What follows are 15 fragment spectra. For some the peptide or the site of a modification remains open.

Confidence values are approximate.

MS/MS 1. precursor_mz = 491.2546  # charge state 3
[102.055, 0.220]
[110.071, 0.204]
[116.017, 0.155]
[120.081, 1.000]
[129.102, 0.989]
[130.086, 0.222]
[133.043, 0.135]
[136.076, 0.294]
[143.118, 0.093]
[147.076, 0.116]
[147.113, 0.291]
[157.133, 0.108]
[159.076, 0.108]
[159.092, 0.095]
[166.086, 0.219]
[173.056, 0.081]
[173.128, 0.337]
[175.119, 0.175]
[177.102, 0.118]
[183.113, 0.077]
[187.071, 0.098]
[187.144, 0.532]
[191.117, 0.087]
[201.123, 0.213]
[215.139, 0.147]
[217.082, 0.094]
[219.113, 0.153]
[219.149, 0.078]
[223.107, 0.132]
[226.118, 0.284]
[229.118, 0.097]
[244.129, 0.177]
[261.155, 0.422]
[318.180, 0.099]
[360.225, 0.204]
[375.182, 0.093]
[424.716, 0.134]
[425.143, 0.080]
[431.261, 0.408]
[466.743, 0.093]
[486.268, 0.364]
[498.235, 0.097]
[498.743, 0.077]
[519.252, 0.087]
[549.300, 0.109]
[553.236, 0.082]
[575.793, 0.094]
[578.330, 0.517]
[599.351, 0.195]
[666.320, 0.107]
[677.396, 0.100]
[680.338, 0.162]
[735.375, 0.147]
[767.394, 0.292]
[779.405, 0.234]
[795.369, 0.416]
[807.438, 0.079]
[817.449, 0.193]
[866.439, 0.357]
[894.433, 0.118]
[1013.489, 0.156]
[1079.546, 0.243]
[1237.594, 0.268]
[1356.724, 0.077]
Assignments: 147.113 is y1, 261.155 is y2, 360.225 is y3, 431.261 is y4, 578.330 is y5, 677.396 is y6, 1356.724 is y12, 173.056 is b2, 425.143 is b4, 553.236 is b5, 666.320 is b6, 795.369 is b7, 894.433 is b8, 129.102 is y1-18, 130.086 is y1-17, 244.129 is y2-17, 866.439 is a8, 318.180 is internal VFA, 102.055 is imm. E, 110.071 is imm. H, 120.081 is imm. F
Peptide call: N[Deamidated]GDHKLEVFAVNK (98%)
Modifications: deamidation on N1; From protein: Uncharacterized protein (NEMVEDRAFT_v1g236748, A7RYG0)

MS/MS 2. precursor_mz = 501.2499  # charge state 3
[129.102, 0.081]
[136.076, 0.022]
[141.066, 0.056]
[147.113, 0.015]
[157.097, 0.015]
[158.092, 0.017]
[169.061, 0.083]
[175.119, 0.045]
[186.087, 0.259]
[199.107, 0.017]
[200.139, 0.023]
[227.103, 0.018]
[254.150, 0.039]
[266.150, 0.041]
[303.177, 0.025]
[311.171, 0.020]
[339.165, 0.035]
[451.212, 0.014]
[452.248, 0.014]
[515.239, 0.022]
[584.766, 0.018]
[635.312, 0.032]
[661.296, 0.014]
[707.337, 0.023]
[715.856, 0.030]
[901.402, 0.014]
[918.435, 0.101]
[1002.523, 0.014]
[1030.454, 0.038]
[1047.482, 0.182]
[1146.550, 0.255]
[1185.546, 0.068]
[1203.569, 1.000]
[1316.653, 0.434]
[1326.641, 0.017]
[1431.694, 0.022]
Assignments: 175.119 is y1, 918.435 is y7, 1047.482 is y8, 1146.550 is y9, 1203.569 is y10, 1316.653 is y11, 715.856 is y12^2, 186.087 is b2, 451.212 is y7-17^2, 1030.454 is y8-17, 515.239 is y8-18^2, 707.337 is y12-17^2, 169.061 is b2-17, 339.165 is b4-17, 158.092 is a2, 129.102 is internal GV-28, 157.097 is internal GV
Peptide call: ANIGVENTEENRR (99%)
Modifications: none; From protein: Fructose-bisphosphate aldolase (NEMVEDRAFT_v1g244812, A7SF13); Termini: one end was not made by the enzyme

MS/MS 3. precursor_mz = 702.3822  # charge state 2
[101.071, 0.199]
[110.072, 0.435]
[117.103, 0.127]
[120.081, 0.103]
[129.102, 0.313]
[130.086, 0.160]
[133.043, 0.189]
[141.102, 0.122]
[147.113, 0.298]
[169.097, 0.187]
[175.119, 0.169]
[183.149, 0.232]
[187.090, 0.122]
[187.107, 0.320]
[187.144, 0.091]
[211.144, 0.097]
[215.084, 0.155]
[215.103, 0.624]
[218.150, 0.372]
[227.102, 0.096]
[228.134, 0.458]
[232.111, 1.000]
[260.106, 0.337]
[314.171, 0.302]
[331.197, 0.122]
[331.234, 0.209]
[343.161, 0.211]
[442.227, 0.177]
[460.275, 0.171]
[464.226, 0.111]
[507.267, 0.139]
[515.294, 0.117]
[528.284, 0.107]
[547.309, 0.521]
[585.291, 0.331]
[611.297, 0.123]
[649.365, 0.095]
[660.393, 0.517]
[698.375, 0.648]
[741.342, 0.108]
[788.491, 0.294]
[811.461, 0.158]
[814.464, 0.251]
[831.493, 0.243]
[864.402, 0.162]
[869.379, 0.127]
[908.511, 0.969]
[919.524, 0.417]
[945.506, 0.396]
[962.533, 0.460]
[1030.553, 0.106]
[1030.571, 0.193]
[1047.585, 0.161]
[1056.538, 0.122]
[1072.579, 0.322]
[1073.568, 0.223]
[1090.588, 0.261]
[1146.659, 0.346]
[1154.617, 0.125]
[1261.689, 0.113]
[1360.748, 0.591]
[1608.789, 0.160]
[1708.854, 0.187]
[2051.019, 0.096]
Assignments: 147.113 is y1, 218.150 is y2, 331.234 is y3, 460.275 is y4, 547.309 is y5, 660.393 is y6, 831.493 is y7, 962.533 is y8, 1090.588 is y9, 215.103 is b2, 314.171 is b3, 442.227 is b4, 129.102 is y1-18, 130.086 is y1-17, 814.464 is y7-17, 945.506 is y8-17, 1072.579 is y9-18, 1073.568 is y9-17, 585.291 is b10-17^2, 187.107 is a2, 343.161 is internal DVQ, 101.071 is imm. Q
Peptide call: VDVQMK[Carbamyl]LSEIAK (90%)
Modifications: carbamylation on K6; From protein: Vitellogenin (NEMVEDRAFT_v1g205229, A7S177)

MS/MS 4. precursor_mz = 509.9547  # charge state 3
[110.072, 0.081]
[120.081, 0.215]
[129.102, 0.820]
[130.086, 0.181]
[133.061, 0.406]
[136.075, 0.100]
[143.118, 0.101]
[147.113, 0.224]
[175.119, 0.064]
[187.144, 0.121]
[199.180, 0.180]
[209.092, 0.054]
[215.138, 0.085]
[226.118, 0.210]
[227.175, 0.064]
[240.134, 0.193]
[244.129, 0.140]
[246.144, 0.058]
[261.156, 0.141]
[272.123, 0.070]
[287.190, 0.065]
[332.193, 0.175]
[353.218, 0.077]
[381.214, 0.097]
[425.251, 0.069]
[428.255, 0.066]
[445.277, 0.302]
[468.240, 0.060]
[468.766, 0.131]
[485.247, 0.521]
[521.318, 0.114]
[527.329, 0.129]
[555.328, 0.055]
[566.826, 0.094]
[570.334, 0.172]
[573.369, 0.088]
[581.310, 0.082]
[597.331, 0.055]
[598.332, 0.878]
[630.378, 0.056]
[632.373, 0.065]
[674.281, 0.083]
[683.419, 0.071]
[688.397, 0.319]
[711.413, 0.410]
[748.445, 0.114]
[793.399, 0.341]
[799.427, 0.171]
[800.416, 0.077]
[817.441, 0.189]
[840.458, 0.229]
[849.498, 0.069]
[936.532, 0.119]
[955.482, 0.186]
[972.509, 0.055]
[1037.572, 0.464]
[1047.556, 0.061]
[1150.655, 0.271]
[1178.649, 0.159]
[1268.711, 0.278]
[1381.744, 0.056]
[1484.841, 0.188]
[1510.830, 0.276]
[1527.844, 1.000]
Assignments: 147.113 is y1, 261.156 is y2, 332.193 is y3, 445.277 is y4, 573.369 is y5, 287.190 is y5^2, 688.397 is y6, 817.441 is y7, 485.247 is b4, 598.332 is b5, 711.413 is b6, 840.458 is b7, 955.482 is b8, 1381.744 is b12, 129.102 is y1-18, 130.086 is y1-17, 244.129 is y2-17, 428.255 is y4-17, 799.427 is y7-18, 800.416 is y7-17, 581.310 is b5-17, 1178.649 is b10-18, 570.334 is a5, 683.419 is a6, 1527.844 is p
Peptide call: [Carbamyl]-GLRDLLEDKLANK (85%) or anything else (15%)
Modifications: carbamylation on the N-terminus

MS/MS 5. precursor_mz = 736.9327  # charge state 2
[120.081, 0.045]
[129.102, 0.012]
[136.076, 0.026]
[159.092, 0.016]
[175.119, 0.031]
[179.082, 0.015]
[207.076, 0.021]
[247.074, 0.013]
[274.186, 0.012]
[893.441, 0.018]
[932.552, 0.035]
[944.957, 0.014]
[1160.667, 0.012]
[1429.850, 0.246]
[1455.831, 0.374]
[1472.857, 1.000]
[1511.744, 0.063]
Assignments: 175.119 is y1, 932.552 is y8, 1160.667 is y10, 129.102 is a1, 1472.857 is p, 120.081 is imm. F
Peptide call: [Carbamyl]-LREVPVLSTLFR (35%) or anything else (65%)

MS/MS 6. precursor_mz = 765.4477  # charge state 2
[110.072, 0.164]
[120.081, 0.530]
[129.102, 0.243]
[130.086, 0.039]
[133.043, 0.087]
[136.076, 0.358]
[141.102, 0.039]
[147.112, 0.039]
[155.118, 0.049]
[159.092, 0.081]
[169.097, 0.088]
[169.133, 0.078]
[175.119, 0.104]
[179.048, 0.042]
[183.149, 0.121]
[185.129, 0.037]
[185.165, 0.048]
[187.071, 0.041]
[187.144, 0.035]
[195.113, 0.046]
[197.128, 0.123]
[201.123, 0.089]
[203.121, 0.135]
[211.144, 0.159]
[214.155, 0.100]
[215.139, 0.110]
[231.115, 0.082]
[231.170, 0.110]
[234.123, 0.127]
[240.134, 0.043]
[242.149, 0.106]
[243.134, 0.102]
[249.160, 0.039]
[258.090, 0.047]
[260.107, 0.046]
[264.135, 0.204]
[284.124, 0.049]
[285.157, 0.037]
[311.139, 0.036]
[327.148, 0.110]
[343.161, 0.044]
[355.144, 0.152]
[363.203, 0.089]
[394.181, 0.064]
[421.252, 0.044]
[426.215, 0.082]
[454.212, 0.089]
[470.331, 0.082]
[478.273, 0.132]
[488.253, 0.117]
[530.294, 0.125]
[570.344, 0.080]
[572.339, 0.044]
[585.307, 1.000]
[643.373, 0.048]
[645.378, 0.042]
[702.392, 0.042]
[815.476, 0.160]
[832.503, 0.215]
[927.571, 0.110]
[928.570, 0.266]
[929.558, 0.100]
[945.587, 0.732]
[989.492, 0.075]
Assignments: 231.170 is y2, 488.253 is y4, 585.307 is y5, 242.149 is b2, 832.503 is b8, 945.587 is b9, 570.344 is b11^2, 645.378 is b6-17, 702.392 is b7-17, 815.476 is b8-17, 927.571 is b9-18, 214.155 is a2, 183.149 is internal LP-28, 195.113 is internal PP, 211.144 is internal LP, 258.090 is internal PC[Carbamidomethyl], 260.107 is internal C[Carbamidomethyl]V, 355.144 is internal PPC[Carbamidomethyl], 421.252 is internal LGIH, 454.212 is internal PPC[Carbamidomethyl]V, 110.072 is imm. H, 133.043 is imm. C(cam)
Peptide call: QILGIHGLLPPC[Carbamidomethyl]VI (85%) or anything else (15%)
Modifications: carbamidomethylation on C12; Termini: one end was not made by the enzyme

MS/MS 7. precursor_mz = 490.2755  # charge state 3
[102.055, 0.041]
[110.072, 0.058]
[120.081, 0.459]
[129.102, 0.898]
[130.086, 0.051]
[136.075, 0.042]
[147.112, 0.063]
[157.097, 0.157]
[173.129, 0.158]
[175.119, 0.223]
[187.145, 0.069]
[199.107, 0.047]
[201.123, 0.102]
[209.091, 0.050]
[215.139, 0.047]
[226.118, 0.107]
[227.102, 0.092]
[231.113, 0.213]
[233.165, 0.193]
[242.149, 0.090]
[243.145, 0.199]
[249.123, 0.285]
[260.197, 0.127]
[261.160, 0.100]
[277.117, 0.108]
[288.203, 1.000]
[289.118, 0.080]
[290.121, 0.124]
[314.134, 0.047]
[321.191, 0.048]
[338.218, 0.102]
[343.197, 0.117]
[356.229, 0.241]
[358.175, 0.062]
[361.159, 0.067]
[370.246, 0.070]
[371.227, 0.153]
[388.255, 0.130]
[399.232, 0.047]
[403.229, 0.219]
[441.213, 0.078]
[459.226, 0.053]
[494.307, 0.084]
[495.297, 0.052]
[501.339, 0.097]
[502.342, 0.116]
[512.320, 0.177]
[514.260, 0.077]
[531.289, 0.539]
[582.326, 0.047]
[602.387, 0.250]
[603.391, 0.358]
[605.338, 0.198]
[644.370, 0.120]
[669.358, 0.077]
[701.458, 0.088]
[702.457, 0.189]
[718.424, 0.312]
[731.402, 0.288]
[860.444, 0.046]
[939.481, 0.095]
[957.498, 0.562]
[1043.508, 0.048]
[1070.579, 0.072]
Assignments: 175.119 is y1, 288.203 is y2, 403.229 is y3, 531.289 is y4, 644.370 is y5, 731.402 is y6, 860.444 is y7, 957.498 is y8, 1070.579 is y9, 157.097 is b1, 399.232 is b3, 512.320 is b4, 514.260 is y4-17, 939.481 is y8-18, 494.307 is b4-18, 495.297 is b4-17, 129.102 is a1, 243.145 is a2, 173.129 is internal SL-28, 199.107 is internal PE-28, 201.123 is internal SL, 209.091 is internal PE-18, 227.102 is internal PE, 242.149 is internal LQ, 314.134 is internal PES, 356.229 is internal NKL, 102.055 is imm. E
Peptide call: [Carbamyl]-INKLPESLQDIR (90%)
Modifications: carbamylation on the N-terminus; From protein: Vitellogenin (NEMVEDRAFT_v1g205229, A7S177)

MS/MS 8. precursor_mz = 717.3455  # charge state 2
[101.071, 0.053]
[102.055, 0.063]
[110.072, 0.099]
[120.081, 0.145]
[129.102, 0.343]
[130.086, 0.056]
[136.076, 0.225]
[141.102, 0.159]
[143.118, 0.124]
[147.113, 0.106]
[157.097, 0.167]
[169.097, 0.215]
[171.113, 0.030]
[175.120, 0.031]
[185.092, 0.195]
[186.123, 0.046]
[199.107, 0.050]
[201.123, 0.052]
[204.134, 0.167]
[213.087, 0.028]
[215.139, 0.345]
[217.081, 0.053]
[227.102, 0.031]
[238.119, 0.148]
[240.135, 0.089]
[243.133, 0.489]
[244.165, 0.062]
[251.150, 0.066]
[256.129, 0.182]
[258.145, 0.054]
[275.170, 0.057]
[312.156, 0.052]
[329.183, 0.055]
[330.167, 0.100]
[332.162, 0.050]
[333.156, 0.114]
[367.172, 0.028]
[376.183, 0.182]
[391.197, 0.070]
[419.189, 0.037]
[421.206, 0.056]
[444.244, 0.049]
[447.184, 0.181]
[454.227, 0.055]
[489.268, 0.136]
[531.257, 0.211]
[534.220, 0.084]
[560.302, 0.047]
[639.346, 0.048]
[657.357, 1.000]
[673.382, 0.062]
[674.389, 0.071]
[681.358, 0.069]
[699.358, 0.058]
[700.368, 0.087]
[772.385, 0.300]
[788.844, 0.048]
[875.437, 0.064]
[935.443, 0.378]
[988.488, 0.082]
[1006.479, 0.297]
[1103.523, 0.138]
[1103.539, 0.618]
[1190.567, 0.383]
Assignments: 147.113 is y1, 204.134 is y2, 376.183 is y4, 489.268 is y5, 560.302 is y6, 657.357 is y7, 329.183 is y7^2, 772.385 is y8, 935.443 is y9, 1006.479 is y10, 1103.539 is y11, 1190.567 is y12, 243.133 is b2, 330.167 is b3, 129.102 is y1-18, 130.086 is y1-17, 186.123 is y2-18, 639.346 is y7-18, 312.156 is b3-18, 215.139 is a2, 141.102 is internal PA-28, 143.118 is internal LG-28, 157.097 is internal SP-28, 169.097 is internal PA, 171.113 is internal LG, 185.092 is internal SP, 213.087 is internal DP, 217.081 is internal ES, 238.119 is internal SPA-18, 256.129 is internal SPA, 332.162 is internal PAY, 419.189 is internal SPAY, 447.184 is internal PAYD, 454.227 is internal PALGD, 102.055 is imm. E, 136.076 is imm. Y
Peptide call: LESPAYDPALGDGK selected as M+1 (90%)
Modifications: none; From protein: MAM and LDL-receptor class A domain-containing protein (NEMVEDRAFT_v1g239043, A7RL31)

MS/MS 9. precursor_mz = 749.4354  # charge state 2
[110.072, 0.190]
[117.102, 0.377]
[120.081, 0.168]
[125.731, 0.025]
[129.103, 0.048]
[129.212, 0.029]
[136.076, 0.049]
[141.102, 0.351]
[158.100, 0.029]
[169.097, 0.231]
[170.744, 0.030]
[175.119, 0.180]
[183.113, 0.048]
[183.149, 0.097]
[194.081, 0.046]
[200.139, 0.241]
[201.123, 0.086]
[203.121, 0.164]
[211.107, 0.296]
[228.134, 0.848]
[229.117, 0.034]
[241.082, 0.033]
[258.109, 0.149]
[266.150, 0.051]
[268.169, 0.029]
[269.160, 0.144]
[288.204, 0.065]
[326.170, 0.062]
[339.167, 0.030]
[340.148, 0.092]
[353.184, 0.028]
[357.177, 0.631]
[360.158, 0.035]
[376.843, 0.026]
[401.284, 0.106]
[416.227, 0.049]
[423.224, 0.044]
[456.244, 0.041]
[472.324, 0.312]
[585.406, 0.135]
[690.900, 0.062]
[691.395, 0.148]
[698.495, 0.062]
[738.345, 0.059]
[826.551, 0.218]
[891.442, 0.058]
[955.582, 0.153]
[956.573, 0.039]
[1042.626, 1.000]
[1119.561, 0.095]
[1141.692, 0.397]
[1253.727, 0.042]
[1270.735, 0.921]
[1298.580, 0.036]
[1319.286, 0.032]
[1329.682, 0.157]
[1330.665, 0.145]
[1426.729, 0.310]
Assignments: 175.119 is y1, 288.204 is y2, 401.284 is y3, 472.324 is y4, 585.406 is y5, 698.495 is y6, 826.551 is y7, 955.582 is y8, 1042.626 is y9, 1141.692 is y10, 1270.735 is y11, 228.134 is b2, 357.177 is b3, 456.244 is b4, 690.900 is y12-18^2, 691.395 is y12-17^2, 211.107 is b2-17, 339.167 is b3-18, 340.148 is b3-17, 200.139 is a2, 201.123 is internal EV-28, 229.117 is internal EV, 258.109 is internal QE
Peptide call: VQEVSEQLIALLR (99%)
Modifications: none; From protein: Vitellogenin (NEMVEDRAFT_v1g205229, A7S177); Termini: one end was not made by the enzyme

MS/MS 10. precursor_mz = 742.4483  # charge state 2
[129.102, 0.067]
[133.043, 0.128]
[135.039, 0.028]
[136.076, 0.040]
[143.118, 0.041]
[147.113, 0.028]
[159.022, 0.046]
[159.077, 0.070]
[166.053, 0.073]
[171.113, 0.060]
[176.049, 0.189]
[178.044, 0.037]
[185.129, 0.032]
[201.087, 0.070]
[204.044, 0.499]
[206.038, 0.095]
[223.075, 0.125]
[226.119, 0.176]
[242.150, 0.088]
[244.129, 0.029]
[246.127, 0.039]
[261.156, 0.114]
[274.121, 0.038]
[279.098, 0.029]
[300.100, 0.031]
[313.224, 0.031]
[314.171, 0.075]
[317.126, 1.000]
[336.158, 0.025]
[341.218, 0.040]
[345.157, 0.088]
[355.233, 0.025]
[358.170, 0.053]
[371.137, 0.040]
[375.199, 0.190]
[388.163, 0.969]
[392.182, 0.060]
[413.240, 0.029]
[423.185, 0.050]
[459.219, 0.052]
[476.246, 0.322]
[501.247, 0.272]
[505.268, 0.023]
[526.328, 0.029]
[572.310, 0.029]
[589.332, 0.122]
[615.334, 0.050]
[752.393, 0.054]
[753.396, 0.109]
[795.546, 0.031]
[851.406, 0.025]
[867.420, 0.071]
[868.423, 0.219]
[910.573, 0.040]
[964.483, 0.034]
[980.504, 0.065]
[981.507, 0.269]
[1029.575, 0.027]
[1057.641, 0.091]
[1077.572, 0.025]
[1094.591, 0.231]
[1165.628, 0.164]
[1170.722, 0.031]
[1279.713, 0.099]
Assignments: 795.546 is y7, 910.573 is y8, 1057.641 is y9, 1170.722 is y10, 201.087 is b2, 314.171 is b3, 1029.575 is b9
Peptide call: AEIIFDALRPLLL (75%) or anything else (25%)

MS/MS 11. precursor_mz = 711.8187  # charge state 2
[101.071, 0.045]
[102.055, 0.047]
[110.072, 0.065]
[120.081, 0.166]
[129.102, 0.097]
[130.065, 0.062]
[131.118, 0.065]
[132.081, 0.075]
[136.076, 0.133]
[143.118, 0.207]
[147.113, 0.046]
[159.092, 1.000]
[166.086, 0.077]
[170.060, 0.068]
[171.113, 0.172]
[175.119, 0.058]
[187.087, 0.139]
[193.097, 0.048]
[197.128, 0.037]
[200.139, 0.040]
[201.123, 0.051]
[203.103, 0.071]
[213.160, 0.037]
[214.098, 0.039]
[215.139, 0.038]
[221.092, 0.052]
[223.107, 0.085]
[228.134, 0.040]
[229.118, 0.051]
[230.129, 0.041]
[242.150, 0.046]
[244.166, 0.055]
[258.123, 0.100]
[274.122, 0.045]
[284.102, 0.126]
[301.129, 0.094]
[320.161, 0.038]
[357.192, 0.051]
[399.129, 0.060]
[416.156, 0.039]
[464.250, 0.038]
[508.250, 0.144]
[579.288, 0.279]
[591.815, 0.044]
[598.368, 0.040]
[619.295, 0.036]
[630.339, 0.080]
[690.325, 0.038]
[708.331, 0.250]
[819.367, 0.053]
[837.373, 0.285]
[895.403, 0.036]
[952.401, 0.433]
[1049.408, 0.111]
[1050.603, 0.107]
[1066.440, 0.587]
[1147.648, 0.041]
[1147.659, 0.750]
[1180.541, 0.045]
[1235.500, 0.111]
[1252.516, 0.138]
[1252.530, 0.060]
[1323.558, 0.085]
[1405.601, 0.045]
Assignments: 166.086 is y1, 223.107 is y2, 508.250 is y4, 579.288 is y5, 708.331 is y6, 837.373 is y7, 952.401 is y8, 1066.440 is y9, 1252.530 is y10, 1323.558 is y11, 171.113 is b2, 357.192 is b3, 690.325 is y6-18, 819.367 is y7-18, 1049.408 is y9-17, 1235.500 is y10-17, 143.118 is a2, 230.129 is internal AW-28, 258.123 is internal AW, 301.129 is internal WN, 416.156 is internal WND, 102.055 is imm. E, 120.081 is imm. F, 159.092 is imm. W
Peptide call: VAWNDEEAREGF (99%)
Modifications: none; From protein: Propionyl-CoA carboxylase alpha chain, mitochondrial (NEMVEDRAFT_v1g171935, A7SLP5); Termini: one end was not made by the enzyme

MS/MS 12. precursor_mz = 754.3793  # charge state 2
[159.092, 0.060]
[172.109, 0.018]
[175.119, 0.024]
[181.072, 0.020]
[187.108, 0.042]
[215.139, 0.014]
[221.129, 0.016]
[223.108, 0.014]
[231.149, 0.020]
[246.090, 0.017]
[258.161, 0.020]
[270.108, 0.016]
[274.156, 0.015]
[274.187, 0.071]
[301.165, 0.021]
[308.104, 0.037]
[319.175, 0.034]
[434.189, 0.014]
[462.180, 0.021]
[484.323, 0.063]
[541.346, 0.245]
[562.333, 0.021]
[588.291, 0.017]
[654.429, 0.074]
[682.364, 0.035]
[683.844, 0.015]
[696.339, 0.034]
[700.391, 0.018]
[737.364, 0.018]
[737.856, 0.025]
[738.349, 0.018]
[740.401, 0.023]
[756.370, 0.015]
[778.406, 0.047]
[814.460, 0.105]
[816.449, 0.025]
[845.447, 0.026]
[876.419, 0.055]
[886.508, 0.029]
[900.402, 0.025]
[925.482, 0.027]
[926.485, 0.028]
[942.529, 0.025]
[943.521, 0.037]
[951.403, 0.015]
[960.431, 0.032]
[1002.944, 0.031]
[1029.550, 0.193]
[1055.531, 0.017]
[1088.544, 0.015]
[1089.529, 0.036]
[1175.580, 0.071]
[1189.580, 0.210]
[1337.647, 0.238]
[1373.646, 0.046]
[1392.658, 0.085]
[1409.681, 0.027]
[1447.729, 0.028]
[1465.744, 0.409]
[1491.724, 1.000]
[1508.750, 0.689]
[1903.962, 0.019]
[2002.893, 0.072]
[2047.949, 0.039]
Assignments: 274.187 is y2, 484.323 is y4, 541.346 is y5, 654.429 is y6, 814.460 is y7, 1029.550 is y9, 1189.580 is y10, 172.109 is b1, 319.175 is b2, 301.165 is b2-18, 462.180 is b3-17, 1373.646 is b11-17
Peptide call: [Carbamyl]-KFC[Carbamidomethyl]SQC[Carbamidomethyl]IGPIRV (85%) or anything else (15%)
Modifications: carbamylation on the N-terminus, carbamidomethylation on C3 and carbamidomethylation on C6; From protein: ShKT domain-containing protein (NEMVEDRAFT_v1g241092, A7RW24)

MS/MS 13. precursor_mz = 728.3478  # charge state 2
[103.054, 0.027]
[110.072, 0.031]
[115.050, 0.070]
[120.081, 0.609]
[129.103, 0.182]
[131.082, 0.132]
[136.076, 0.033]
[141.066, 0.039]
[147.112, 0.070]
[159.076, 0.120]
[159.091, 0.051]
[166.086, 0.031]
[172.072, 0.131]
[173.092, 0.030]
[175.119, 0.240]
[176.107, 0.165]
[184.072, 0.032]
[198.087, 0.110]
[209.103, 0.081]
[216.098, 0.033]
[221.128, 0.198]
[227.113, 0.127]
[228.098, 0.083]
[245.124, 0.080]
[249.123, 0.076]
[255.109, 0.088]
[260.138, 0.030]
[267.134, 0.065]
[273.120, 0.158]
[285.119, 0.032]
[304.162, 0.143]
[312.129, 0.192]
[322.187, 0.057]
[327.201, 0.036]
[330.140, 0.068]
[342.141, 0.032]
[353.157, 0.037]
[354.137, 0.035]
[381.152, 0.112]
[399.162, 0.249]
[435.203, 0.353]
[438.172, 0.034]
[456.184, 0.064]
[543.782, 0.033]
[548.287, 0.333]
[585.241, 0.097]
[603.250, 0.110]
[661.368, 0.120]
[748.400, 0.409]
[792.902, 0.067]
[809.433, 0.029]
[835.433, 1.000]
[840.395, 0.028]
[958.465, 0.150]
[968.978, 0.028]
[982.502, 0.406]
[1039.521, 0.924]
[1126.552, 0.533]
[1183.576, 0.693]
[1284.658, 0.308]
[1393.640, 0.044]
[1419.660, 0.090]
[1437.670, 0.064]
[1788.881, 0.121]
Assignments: 175.119 is y1, 304.162 is y2, 435.203 is y3, 548.287 is y4, 661.368 is y5, 748.400 is y6, 835.433 is y7, 982.502 is y8, 1039.521 is y9, 1126.552 is y10, 1183.576 is y11, 115.050 is b2, 172.072 is b3, 273.120 is b4, 330.140 is b5, 255.109 is b4-18, 312.129 is b5-18, 399.162 is b6-18, 456.184 is b7-18, 603.250 is b8-18, 245.124 is a4, 131.082 is internal GT-28, 141.066 is internal GT-18, 159.076 is internal GT, 198.087 is internal GGT-18, 216.098 is internal GGT, 120.081 is imm. F
Peptide call: GGGTGSGFSSLLMER (99%)
Modifications: none; Termini: one end was not made by the enzyme

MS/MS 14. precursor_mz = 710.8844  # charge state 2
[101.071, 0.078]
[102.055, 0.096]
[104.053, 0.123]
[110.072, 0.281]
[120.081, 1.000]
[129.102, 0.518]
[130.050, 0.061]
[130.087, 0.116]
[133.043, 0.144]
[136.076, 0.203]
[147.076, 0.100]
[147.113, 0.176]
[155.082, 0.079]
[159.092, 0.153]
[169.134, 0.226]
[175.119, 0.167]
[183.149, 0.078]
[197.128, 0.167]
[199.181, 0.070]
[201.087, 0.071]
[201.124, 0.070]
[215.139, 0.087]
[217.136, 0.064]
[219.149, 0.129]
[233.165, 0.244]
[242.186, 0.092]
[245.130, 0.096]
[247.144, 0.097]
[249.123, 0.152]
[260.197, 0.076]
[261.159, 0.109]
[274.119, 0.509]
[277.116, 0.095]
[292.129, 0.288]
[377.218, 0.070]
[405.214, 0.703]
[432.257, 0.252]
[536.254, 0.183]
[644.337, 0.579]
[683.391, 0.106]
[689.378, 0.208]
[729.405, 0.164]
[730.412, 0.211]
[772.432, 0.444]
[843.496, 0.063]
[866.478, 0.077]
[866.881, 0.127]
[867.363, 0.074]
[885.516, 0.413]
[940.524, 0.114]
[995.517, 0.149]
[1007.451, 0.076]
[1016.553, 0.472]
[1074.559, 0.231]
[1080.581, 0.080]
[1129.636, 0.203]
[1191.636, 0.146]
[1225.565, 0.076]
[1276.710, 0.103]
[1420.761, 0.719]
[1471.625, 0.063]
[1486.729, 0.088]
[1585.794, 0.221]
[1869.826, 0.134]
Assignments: 175.119 is y1, 432.257 is y4, 644.337 is y6, 772.432 is y7, 885.516 is y8, 1016.553 is y9, 1129.636 is y10, 1276.710 is y11, 292.129 is b2, 405.214 is b3, 536.254 is b4, 274.119 is b2-18, 377.218 is a3, 1420.761 is p, 217.136 is internal LM-28, 233.165 is internal FL-28, 242.186 is internal IK, 245.130 is internal LM, 261.159 is internal FL, 104.053 is imm. M, 120.081 is imm. F
Peptide call: [Carbamyl]-TFLMIKPDAVSR (90%)
Modifications: carbamylation on the N-terminus; From protein: Nucleoside diphosphate kinase (NEMVEDRAFT_v1g169568, A7SE68)

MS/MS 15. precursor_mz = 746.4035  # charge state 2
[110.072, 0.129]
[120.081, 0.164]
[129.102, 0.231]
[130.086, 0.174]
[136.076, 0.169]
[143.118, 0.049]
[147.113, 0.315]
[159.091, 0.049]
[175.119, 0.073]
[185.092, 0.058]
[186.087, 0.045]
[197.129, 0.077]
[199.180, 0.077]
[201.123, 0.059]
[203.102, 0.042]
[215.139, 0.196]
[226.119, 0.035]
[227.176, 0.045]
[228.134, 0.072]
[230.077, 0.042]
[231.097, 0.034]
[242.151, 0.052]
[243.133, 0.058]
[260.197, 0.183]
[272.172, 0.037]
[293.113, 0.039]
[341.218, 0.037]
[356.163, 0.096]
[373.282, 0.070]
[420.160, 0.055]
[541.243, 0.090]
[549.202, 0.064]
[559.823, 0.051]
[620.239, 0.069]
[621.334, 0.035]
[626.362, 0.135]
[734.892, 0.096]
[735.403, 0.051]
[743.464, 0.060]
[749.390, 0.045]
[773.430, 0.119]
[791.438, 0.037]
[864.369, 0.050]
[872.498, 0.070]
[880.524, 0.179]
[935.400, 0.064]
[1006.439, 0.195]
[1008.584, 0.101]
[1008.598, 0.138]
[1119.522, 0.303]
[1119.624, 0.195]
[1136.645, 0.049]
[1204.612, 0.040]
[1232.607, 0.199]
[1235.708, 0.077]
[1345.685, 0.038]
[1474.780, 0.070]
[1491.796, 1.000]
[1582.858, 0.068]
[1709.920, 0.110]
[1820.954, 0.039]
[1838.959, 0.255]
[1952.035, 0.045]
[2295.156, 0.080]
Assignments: 147.113 is y1, 260.197 is y2, 373.282 is y3, 743.464 is y7, 880.524 is y8, 1008.584 is y10, 1136.645 is y11, 1235.708 is y12, 356.163 is b3, 541.243 is b5, 864.369 is b8, 935.400 is b9, 1006.439 is b10, 1119.522 is b11, 1232.607 is b12, 1345.685 is b13, 129.102 is y1-18, 130.086 is y1-17, 1119.624 is y11-17, 559.823 is y11-18^2, 1204.612 is a12, 1491.796 is p, 341.218 is internal IVQ, 110.072 is imm. H
Peptide call: C[Pyro-carbamidomethyl]IVQGAHDAALLIK (75%) or anything else (25%)

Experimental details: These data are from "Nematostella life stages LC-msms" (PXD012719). The sample was sourced from Nematostella vectensis. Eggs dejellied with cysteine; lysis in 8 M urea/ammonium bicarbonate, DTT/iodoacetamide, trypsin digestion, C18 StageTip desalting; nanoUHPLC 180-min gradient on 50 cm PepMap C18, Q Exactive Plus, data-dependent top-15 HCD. The proteins had been digested by trypsin. These are deconvoluted peaks, so an ion of higher charge, the precursor included, can appear at its 1+ m/z.